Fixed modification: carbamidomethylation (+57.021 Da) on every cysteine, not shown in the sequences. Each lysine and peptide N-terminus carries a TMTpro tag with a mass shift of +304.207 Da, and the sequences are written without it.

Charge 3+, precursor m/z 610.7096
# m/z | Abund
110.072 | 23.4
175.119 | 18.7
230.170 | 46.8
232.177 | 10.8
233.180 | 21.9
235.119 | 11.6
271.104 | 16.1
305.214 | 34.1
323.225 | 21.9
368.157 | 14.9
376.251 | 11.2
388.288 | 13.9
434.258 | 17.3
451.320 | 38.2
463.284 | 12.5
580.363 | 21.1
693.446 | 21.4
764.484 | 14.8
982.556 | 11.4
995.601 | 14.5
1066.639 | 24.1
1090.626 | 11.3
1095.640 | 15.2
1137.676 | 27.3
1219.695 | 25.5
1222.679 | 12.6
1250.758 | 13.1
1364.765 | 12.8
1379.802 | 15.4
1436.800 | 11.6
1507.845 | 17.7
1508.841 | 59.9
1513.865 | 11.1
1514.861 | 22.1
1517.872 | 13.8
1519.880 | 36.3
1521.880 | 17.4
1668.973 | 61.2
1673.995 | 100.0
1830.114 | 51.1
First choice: EKEAALEK
Match probability: 0.99
Mods: only the fixed ones | Mass error: -0.6 ppm | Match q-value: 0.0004 | Taxon: Python bivittatus | Residues the ladder does not order: K2-E3
Peak identities:
305.214  intact tag
434.258  b1
451.320  y1
580.363  y2
693.446  y3
764.484  y4
995.601  b3
1066.639  b4
1137.676  b5
1250.758  b6
1379.802  b7
1830.114  parent

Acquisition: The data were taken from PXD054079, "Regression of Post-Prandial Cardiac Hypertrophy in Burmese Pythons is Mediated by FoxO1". Sample organism: Python bivittatus. Experimental condition: material: heart ventricle tissue; mixed: pooled feeding timepoints (TMT multiplex). Protease for the digest: trypsin. Instrument | Q Exactive HF-X. The software merged each recognised isotope cluster into one peak at charge 1.